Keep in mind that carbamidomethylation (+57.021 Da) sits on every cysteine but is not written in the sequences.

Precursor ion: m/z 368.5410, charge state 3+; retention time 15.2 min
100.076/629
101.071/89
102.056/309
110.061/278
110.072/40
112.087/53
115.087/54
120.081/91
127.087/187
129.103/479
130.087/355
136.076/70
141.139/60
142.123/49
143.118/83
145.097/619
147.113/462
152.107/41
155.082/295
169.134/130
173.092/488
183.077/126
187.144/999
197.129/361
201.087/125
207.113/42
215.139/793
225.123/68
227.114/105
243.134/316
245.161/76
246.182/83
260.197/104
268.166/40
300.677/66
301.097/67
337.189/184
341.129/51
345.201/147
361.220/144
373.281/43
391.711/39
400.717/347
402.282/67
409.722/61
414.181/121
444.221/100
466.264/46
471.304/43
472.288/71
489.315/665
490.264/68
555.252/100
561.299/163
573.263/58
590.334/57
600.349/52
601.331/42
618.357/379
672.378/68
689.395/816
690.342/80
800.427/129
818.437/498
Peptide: ATLEAESRVK, 99%
Mods: none; Molecular formula: C46H82N14O17; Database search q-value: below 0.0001; Protein: Desmoplakin (Dsp, E9Q557); Position in protein: 1853-1862
Labelled peaks:
  102.06 imm(E)
  112.09 imm(R-NH3)
  129.10 y(1)-H2O
  130.09 y(1)-NH3
  145.10 a(2)
  147.11 y(1)
  155.08 b(2)-H2O
  173.09 b(2)
  183.08 int(EA-H2O)
  187.14 int(TL-CO)
  197.13 int(TL-H2O)
  201.09 int(EA)
  215.14 int(TL)
  225.12 int(LE-H2O)
  243.13 int(LE)
  245.16 y(4)++
  246.18 y(2)
  268.17 b(3)-H2O
  300.68 y(5)-H2O++
  345.20 y(6)++
  400.72 y(7)-H2O++
  402.28 y(3)
  409.72 y(7)++
  444.22 int(AESR)
  466.26 y(8)++
  471.30 y(4)-H2O
  472.29 y(4)-NH3
  489.32 y(4)
  600.35 y(5)-H2O
  601.33 y(5)-NH3
  618.36 y(5)
  689.40 y(6)
  800.43 y(7)-H2O
  818.44 y(7)

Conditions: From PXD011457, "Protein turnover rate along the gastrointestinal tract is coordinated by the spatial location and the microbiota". The sample was prepared from Mus musculus. The protease here was trypsin. Ion dissociation was performed by HCD.